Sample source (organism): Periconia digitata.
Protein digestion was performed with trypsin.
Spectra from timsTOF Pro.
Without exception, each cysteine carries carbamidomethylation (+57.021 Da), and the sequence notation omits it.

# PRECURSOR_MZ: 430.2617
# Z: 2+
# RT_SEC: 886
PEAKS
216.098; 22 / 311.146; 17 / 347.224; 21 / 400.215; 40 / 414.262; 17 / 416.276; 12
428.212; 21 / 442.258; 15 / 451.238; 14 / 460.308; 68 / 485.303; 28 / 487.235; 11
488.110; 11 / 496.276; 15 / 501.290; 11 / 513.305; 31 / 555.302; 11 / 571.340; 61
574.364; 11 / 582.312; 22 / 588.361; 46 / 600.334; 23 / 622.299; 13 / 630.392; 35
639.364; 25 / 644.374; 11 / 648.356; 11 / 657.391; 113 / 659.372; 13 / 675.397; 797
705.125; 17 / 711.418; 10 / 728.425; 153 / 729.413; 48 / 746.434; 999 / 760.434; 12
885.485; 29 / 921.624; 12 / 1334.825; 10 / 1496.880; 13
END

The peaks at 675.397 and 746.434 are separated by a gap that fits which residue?
The gap is 71.037, which matches alanine (A), residue mass 71.037.

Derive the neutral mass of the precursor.
It is 858.509 Da, since (m/z − 1.00728) × 2 gives that value.

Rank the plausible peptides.
IASQLLSK (99%)

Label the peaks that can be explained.
347.224 (y3), 400.215 (b4), 442.258 (SQLL internal), 460.308 (y4), 496.276 (b5-NH3), 571.340 (y5-NH3), 588.361 (y5), 657.391 (y6-H2O), 675.397 (y6), 728.425 (y7-H2O), 729.413 (y7-NH3), 746.434 (y7)

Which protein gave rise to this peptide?
ATP citrate synthase (PDIGIT_LOCUS505, A0A9W4XGA8), residues 389 to 396.

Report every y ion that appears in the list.
y3, y4, y5, y6 and y7.

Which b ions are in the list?
b4.